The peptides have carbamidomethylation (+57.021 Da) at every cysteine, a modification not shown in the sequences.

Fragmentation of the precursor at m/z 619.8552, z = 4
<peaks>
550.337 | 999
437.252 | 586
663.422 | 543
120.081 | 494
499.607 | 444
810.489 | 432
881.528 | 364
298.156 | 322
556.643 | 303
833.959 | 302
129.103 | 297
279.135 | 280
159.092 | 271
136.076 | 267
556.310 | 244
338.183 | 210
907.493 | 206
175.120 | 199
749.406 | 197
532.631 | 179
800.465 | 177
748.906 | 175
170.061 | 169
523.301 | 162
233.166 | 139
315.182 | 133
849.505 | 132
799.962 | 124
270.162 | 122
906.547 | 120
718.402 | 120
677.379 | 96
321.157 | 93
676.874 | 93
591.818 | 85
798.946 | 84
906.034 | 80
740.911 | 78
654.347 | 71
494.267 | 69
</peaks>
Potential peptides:
1. WKTSYLVLRPHDVAFLLVYR | very high
Mods: none | Chemical formula: C120H182N30O27 | Calculated monoisotopic mass: 2475.3791 Da | Matched intensity: 79% | Bonds covered: 12 of 19 | Protein's organism: Homo sapiens
Fragment matches: 120.081 [imm. F] | 136.076 [imm. Y] | 159.092 [imm. W] | 175.120 [y1] | 298.156 [b2-NH3] | 315.182 [b2] | 321.157 [y2-NH3] | 338.183 [y2] | 437.252 [y3] | 499.607 [b12³⁺] | 532.631 [b13³⁺] | 550.337 [y4] | 556.310 [b14³⁺] | 556.643 [b14³⁺ 13C] | 663.422 [y5] | 748.906 [b12²⁺] | 749.406 [b12²⁺ 13C] | 799.962 [y13²⁺] | 800.465 [y13²⁺ 13C] | 810.489 [y6] | 833.959 [b14²⁺] | 849.505 [y14²⁺] | 881.528 [y7] | 906.034 [y15²⁺] | 907.493 [b15²⁺]

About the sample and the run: Sample source (organism): Homo sapiens. The peptides come from proteins digested with trypsin. For these spectra the fragmentation method was HCD.